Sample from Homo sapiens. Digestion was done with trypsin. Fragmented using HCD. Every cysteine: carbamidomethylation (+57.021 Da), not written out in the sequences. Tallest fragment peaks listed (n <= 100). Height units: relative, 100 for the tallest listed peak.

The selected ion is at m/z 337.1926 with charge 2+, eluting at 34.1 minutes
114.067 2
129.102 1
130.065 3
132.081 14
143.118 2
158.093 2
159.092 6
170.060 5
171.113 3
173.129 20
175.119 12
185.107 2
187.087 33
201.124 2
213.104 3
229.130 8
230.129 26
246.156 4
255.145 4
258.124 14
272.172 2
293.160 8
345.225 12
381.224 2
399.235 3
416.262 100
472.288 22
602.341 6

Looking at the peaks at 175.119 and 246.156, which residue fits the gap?
A gap of 71.037 fits alanine (A), residue mass 71.037.

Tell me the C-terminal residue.
It is arginine (R).

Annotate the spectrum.
- y1 +R, 175.12
- y2 +A, 246.16
- y3 +V, 345.23
- y4 +A, 416.26
- y5 +W, 602.34
- b2 +AW, 258.12
- y1-17, 158.09
- y2-17, 229.13
- y4-17, 399.24
- y5-17(2+), 293.16
- a2, 230.13
- AV-28 internal, 143.12
- AV internal, 171.11
- W immonium, 159.09

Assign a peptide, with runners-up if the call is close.
AWAVAR (confidence 99%)

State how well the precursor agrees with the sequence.
Using the theoretical m/z of 337.1926, one obtains an error of -0.1 ppm.

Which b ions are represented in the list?
b2.

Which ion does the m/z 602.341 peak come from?
mz=602.341; ion=y5; description=the last 5 residues (WAVAR), charge 1+

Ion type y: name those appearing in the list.
y1, y2, y3, y4 and y5.